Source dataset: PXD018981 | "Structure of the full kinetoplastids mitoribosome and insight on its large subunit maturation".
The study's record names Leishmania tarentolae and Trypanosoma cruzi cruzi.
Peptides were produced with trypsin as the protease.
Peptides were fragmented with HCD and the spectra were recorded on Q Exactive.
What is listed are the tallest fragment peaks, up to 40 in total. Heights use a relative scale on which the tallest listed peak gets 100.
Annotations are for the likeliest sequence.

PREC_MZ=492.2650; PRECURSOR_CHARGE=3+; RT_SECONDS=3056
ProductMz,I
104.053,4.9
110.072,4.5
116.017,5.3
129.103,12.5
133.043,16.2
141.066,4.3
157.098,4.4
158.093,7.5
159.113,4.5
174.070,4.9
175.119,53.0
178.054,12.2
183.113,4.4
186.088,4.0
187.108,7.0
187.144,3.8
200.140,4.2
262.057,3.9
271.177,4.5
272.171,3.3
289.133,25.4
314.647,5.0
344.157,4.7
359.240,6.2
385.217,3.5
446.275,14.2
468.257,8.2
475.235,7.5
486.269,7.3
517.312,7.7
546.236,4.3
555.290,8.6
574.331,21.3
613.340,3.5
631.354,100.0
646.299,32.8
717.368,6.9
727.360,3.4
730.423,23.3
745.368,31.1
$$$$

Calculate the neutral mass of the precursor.
1473.773 Da [(m/z − 1.00728) × 3].

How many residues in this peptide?
15 residues.

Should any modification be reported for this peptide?
Yes; carbamidomethylation on C6.

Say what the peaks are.
175.119 y1, 359.240 y3, 446.275 y4, 517.312 y5, 574.331 y6, 631.354 y7, 730.423 y8, 200.140 b2, 385.217 b4, 486.269 b5, 646.299 b6, 745.368 b7, 158.093 y1-NH3, 271.177 y2-NH3, 613.340 y7-H2O, 183.113 b2-NH3, 468.257 b5-H2O, 314.647 b6-H2O++, 727.360 b7-H2O, 717.368 a7, 129.103 int. VG-CO, 157.098 int. VG, 186.088 int. AN, 133.043 imm. C(cam)

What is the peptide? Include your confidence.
{"KANATC[+57.0215]VVGGASAIR": "99%"}

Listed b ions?
b2, b4, b5, b6 and b7.

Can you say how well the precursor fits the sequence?
Calculated m/z 492.2647 implies an error of +0.7 ppm.

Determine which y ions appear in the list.
y1, y3, y4, y5, y6, y7 and y8.

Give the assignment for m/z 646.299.
m/z 646.299 is due to b6, that is, the first 6 residues (KANATC), charge 1+.